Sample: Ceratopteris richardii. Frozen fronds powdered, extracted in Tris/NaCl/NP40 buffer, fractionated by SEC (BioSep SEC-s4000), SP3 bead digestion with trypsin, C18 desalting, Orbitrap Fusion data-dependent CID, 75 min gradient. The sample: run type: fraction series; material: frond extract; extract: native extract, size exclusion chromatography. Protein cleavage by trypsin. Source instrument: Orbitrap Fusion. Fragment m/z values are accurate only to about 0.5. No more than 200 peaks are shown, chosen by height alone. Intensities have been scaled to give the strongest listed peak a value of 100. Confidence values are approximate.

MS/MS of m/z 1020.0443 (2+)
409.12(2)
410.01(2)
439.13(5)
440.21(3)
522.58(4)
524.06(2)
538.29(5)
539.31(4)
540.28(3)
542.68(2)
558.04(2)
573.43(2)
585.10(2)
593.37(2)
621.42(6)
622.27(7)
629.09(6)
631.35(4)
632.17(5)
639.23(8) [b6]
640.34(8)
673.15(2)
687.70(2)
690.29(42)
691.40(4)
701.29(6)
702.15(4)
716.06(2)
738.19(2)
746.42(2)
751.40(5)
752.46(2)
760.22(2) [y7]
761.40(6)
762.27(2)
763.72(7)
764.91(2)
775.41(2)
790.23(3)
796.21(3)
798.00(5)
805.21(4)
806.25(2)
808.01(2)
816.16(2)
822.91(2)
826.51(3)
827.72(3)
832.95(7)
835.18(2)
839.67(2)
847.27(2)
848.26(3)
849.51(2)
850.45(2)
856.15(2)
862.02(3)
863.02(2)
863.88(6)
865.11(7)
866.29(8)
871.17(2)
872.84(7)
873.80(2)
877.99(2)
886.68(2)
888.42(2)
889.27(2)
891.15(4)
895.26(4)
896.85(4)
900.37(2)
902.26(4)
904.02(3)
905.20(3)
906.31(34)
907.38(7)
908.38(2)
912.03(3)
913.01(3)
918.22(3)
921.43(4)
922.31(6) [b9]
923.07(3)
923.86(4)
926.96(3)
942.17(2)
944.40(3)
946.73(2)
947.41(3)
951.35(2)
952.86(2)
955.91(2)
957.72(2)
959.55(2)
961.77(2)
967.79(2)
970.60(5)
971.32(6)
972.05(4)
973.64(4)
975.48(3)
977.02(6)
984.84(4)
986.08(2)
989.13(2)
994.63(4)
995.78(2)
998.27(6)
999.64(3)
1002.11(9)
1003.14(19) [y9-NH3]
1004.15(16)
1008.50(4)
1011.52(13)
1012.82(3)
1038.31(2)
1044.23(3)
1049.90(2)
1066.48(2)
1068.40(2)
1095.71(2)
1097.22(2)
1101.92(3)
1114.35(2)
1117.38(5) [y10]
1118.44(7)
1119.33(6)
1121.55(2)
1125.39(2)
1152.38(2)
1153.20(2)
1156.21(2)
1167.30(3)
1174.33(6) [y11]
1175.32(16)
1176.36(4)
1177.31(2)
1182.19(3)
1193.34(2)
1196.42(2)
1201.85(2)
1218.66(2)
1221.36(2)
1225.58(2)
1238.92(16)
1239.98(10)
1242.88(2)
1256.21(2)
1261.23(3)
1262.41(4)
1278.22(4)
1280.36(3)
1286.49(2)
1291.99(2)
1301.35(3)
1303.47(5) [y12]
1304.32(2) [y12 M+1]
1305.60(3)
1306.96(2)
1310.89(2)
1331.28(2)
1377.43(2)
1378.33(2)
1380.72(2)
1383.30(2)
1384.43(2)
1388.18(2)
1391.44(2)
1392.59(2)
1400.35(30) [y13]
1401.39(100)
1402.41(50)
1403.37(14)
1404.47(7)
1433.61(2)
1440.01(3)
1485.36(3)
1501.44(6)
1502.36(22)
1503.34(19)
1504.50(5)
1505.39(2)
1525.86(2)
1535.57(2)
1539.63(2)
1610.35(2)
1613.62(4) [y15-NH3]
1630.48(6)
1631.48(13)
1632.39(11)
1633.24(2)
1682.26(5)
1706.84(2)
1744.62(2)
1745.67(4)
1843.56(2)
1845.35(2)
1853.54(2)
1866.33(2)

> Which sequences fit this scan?
#1 VPVLETPEGPLFESNAIAR 0.99

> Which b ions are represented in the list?
b6 and b9.

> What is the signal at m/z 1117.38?
At m/z 1117.38: y10, corresponding to the last 10 residues (PLFESNAIAR), charge 1+.

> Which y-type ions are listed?
y7, y10, y11, y12 and y13.